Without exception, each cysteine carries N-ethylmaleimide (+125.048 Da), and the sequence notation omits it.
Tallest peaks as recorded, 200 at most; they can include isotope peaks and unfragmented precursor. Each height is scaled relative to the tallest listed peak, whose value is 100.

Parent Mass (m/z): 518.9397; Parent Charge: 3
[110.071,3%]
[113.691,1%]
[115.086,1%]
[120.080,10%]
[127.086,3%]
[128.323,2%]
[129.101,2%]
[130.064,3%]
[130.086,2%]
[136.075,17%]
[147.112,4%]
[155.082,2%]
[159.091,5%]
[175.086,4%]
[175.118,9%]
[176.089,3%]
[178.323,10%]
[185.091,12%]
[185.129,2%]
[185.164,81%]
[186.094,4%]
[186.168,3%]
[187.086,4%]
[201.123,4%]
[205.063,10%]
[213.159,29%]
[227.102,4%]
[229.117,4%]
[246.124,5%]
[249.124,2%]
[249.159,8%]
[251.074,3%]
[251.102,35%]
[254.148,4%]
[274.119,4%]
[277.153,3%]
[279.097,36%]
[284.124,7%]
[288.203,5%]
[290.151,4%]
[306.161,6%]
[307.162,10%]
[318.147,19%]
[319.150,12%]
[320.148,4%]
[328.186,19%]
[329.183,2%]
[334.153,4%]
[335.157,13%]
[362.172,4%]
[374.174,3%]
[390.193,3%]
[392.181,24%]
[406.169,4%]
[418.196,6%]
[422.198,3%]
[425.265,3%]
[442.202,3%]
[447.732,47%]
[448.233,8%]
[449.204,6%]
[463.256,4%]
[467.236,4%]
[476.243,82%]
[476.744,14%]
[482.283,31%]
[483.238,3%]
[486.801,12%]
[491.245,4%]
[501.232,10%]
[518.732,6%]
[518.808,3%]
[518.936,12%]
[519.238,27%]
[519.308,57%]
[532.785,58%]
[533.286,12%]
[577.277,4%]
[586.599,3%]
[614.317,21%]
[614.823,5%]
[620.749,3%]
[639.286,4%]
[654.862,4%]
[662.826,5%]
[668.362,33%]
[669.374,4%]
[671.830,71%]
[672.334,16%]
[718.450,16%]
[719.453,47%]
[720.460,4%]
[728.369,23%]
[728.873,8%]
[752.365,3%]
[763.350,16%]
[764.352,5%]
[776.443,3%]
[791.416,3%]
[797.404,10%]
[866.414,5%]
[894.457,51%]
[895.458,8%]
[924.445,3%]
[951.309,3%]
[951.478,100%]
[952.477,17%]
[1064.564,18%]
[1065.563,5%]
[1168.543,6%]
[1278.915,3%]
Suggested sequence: VLDYLGPEWGHLR
Certainty: almost certain
Modifications: none
Chemical formula: C73H107N19O19
Share of listed intensity explained: 69%
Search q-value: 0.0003
Observed mass: 1553.797 Da
Residues whose order the peaks leave open: none
Peaks accounted for: 175.118: y1 | 288.203: y2 | 425.265: y3 | 482.283: y4 | 668.362: y5 | 797.404: y6 | 894.457: y7 | 447.732: y7^2+ | 951.478: y8 | 476.243: y8^2+ | 1064.564: y9 | 532.785: y9^2+ | 614.317: y10^2+ | 671.830: y11^2+ | 728.369: y12^2+ | 213.159: b2 | 328.186: b3 | 491.245: b4 | 467.236: y8-H2O^2+ | 662.826: y11-H2O^2+ | 185.164: a2 | 463.256: a4 | 518.936: precursor^3+ | 127.086: int GP-CO | 155.082: int GP | 201.123: int LD-CO | 227.102: int PE | 229.117: int LD | 249.159: int YL-CO | 251.102: int DY-CO | 277.153: int YL | 279.097: int DY | 284.124: int GPE | 392.181: int LDY | 449.204: int DYLG | 110.071: immonium H | 136.075: immonium Y | 159.091: immonium W | 186.168: a2 isotope | 448.233: y7^2+ isotope | 476.744: y8^2+ isotope | 533.286: y9^2+ isotope | 614.823: y10^2+ isotope | 672.334: y11^2+ isotope | 728.873: y12^2+ isotope | 895.458: y7 isotope | 952.477: y8 isotope | 1065.563: y9 isotope

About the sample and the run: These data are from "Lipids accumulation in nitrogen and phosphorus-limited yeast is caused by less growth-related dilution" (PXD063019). The study's record names Yarrowia lipolytica and Rhodotorula toruloides. Conditions of this sample: strain: IFO0880; material: cells; method: label-free data-dependent acquisition, Orbitrap Fusion Lumos. Peptides were produced with trypsin as the protease. Method used for fragmentation: HCD.